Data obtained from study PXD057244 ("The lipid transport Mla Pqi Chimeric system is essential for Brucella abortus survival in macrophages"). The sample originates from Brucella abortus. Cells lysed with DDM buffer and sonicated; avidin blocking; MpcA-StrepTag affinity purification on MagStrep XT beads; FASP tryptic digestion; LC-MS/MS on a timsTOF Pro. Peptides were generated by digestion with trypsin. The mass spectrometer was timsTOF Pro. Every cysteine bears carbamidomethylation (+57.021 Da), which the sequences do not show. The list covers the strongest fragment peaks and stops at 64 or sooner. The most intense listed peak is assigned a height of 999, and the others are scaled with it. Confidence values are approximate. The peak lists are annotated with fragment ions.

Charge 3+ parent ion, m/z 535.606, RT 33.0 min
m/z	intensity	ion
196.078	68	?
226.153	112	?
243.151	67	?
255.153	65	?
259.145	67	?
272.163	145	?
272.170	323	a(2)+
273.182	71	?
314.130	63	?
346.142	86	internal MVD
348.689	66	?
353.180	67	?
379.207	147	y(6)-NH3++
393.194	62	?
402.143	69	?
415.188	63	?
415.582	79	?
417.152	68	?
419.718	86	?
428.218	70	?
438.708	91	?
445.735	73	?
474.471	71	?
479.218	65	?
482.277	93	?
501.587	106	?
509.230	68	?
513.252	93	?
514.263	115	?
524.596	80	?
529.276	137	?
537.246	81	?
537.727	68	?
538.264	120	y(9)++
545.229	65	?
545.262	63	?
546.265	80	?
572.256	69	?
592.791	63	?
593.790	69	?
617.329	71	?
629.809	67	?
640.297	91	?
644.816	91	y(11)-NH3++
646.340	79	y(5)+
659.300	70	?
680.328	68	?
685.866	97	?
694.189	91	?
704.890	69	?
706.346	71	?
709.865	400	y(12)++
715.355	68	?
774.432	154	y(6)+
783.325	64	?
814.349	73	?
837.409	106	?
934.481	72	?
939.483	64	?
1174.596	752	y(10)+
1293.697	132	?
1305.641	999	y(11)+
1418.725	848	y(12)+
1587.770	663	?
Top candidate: WLMVDADKEQLEK
Match confidence: almost certain
Mods: none
Chemical formula: C71H113N17O23S
Theoretical neutral mass: 1603.7916 Da
Backbone bonds with an ion: 6 of 12
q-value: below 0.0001
Protein: PRC-barrel domain-containing protein (BruAb1_1649, Q57BL5)
Protein positions: 121-133
Measured neutral mass: 1603.796 Da
Residues whose order the peaks leave open: D5-D7, E9-K13